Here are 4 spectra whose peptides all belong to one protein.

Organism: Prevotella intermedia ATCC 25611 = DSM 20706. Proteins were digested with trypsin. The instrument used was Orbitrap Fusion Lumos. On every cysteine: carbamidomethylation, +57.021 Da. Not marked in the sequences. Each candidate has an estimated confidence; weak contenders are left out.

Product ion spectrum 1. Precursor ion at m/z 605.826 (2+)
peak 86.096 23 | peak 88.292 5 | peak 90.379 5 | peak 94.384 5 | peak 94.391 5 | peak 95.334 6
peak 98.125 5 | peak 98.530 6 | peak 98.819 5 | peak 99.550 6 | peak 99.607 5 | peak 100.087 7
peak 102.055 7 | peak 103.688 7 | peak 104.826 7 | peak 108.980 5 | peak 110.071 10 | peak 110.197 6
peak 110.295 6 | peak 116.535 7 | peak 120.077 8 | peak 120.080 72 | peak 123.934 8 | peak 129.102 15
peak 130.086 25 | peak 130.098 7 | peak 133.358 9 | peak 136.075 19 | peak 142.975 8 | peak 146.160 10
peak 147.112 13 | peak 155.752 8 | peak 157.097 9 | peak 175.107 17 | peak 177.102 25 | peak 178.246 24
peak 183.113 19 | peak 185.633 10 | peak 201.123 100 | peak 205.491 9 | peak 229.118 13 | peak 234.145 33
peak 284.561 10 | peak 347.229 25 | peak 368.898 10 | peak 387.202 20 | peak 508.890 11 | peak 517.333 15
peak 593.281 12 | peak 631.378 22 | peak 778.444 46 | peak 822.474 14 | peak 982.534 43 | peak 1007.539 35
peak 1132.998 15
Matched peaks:
147.11: y1+
234.15: y2+
347.23: y3+
517.33: y5+
631.38: y6+
778.44: y7+
982.53: y9+
229.12: b2+
129.10: y1-H2O+
130.09: y1-NH3+
102.06: a1+
201.12: a2+
157.10: int. VG
86.10: L/I immonium
120.08: F immonium
Assignment: EVGFFNGIISK
Confidence in the match: confident, 99%

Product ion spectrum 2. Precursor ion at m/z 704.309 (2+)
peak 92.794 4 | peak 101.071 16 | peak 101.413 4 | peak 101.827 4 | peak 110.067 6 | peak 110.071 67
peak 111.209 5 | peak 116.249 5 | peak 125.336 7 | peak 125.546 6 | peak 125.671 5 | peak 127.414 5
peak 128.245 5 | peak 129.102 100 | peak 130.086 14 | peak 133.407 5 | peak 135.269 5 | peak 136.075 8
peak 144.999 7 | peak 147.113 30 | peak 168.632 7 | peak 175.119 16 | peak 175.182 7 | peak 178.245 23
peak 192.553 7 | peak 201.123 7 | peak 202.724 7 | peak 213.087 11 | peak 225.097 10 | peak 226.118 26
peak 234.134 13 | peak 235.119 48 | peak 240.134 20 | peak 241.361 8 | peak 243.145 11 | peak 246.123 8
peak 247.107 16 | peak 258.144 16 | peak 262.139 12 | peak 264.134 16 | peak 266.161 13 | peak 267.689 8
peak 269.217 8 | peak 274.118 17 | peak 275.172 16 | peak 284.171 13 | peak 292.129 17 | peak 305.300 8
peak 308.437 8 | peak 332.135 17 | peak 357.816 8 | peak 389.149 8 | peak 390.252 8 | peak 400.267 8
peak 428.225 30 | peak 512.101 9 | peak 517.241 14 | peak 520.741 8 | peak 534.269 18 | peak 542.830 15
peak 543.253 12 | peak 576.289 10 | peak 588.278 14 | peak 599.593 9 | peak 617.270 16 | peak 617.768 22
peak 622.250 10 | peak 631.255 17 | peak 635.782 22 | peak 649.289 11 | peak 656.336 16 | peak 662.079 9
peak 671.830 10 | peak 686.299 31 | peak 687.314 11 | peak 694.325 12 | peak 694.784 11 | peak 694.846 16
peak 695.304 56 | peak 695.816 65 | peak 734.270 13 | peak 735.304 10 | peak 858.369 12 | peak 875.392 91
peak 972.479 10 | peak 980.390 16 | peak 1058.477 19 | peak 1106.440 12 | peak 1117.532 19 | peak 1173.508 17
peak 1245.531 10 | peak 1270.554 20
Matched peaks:
147.11: y1+
284.17: y2+
428.23: y4+
543.25: y5+
656.34: y6+
1058.48: y10+
1173.51: y11+
1270.55: y12+
635.78: y12++
235.12: b2+
980.39: b9+
631.26: b12++
129.10: y1-H2O+
130.09: y1-NH3+
266.16: y2-H2O+
520.74: y10-H2O++
332.14: b3-H2O+
734.27: b7-H2O+
1106.44: b11-H2O+
622.25: b12-H2O++
695.30: prec-H2O++
110.07: H immonium
Assignment: HPDTGEDLN[Deamidated]GSHK
Confidence in the match: confident, 99%

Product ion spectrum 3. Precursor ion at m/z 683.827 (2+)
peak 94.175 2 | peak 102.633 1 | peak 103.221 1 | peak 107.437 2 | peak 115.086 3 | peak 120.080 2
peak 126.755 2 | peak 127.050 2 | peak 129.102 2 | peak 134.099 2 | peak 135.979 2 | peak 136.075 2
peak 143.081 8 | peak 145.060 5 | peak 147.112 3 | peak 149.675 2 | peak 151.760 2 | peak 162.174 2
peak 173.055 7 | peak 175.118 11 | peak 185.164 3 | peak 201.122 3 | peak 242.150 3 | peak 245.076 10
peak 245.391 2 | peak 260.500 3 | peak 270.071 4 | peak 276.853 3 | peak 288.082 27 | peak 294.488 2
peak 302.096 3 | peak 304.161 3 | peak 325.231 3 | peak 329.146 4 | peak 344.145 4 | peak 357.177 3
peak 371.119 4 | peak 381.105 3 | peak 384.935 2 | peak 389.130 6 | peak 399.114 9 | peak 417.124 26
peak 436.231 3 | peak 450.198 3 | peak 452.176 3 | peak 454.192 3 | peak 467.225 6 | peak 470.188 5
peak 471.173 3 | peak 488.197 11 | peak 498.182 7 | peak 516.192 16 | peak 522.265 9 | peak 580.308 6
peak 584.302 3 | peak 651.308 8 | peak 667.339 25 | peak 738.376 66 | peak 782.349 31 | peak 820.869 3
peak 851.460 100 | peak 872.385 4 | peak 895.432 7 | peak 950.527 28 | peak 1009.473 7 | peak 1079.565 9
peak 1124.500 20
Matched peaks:
175.12: y1+
304.16: y2+
467.23: y3+
580.31: y4+
667.34: y5+
738.38: y6+
851.46: y7+
950.53: y8+
1079.57: y9+
173.06: b2+
288.08: b3+
417.12: b4+
516.19: b5+
450.20: y3-NH3+
270.07: b3-H2O+
399.11: b4-H2O+
498.18: b5-H2O+
145.06: a2+
389.13: a4+
488.20: a5+
201.12: int. SL
245.08: int. DE
302.10: int. GDE
344.15: int. DEV
136.08: Y immonium
Assignment: N[Deamidated]GDEVIASLYER
Confidence in the match: confident, 99%

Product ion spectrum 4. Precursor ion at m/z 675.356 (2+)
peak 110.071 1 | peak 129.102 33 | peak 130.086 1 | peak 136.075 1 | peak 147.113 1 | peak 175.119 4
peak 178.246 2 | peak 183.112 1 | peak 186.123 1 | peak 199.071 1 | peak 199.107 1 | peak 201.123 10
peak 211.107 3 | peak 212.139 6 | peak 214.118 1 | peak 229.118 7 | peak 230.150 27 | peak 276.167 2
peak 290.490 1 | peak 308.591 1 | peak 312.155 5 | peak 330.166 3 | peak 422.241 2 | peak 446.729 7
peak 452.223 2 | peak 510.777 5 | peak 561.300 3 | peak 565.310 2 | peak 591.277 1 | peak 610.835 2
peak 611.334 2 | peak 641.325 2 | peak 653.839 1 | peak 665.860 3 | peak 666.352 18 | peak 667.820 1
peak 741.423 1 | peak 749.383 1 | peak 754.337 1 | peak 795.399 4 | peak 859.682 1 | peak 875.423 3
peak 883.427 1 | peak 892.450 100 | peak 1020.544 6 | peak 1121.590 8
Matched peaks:
175.12: y1+
452.22: y3+
565.31: y4+
666.35: y5+
795.40: y6+
892.45: y7+
446.73: y7++
1020.54: y8+
510.78: y8++
1121.59: y9+
561.30: y9++
610.84: y10++
229.12: b2+
330.17: b3+
875.42: y7-NH3+
211.11: b2-H2O+
312.16: b3-H2O+
201.12: a2+
212.14: int. TK-H2O
230.15: int. TK
136.08: Y immonium
611.33: y10++ isotope
Assignment: EVTKPETINYR
Confidence in the match: confident, 99%

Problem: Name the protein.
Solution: DNA-directed RNA polymerase subunit beta' (rpoC, A0A2G9IHY2).

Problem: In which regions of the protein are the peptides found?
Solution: EVTKPETINYR (33-43), HPDTGEDLNGSHK (153-165), EVGFFNGIISK (604-614), NGDEVIASLYER (838-849).

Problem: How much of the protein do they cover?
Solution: 47 of its 1454 residues (3%).